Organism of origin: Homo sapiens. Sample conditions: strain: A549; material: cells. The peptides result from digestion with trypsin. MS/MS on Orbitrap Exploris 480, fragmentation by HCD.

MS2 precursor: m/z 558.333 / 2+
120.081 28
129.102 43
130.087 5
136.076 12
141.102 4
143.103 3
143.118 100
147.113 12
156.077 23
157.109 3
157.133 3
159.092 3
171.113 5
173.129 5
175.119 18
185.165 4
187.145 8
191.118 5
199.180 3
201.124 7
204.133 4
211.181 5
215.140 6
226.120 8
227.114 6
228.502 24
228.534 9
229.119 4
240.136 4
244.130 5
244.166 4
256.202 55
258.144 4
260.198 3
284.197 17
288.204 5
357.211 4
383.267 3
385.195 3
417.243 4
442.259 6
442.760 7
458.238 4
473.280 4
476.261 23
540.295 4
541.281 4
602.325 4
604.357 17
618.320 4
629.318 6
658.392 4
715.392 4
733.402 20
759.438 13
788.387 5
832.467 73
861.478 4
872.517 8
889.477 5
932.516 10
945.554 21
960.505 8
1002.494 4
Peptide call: [+57.0215]-IIVEKPFGR
Estimated confidence: favoured
Observed mass: 1114.651 Da
Fragment assignments: 120.081 F immonium, 143.118 a1+, 157.109 y1-H2O+, 171.113 b1+, 175.119 y1+, 201.124 VE-CO internal, 229.119 VE internal, 240.136 EK-H2O internal, 256.202 a2+, 258.144 EK internal, 284.197 b2+, 357.211 VEK internal, 383.267 b3+, 473.280 y8++, 476.261 y4+, 604.357 y5+, 715.392 y6-H2O+, 733.402 y6+, 832.467 y7+, 945.554 y8+